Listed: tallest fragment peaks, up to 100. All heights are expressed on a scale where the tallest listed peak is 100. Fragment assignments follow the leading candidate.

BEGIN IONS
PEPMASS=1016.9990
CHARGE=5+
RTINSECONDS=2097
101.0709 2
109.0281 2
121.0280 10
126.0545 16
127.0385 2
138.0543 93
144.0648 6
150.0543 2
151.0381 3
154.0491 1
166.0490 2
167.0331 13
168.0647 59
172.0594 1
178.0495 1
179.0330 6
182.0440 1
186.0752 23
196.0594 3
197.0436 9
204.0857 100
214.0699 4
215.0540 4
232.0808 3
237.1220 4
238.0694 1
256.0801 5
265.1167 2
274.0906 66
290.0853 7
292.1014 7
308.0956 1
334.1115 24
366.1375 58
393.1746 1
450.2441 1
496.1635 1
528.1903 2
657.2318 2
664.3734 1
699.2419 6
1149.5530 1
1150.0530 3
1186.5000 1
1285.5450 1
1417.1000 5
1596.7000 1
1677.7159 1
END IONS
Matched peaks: nothing assigned
Candidate: none found

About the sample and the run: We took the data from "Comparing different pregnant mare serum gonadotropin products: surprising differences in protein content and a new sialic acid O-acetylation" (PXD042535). The origin of the sample is Equus caballus. The study compares the protein composition and the site-specific N-glycosylation of four commercial pregnant mare serum gonadotropin (equine chorionic gonadotropin) products by proteomics. Each product is one run, analysed for protein identification and glycopeptides. Sample details: material: pregnant mare serum gonadotropin product; product: company B. The peptides come from proteins digested with trypsin. Spectra from Q Exactive.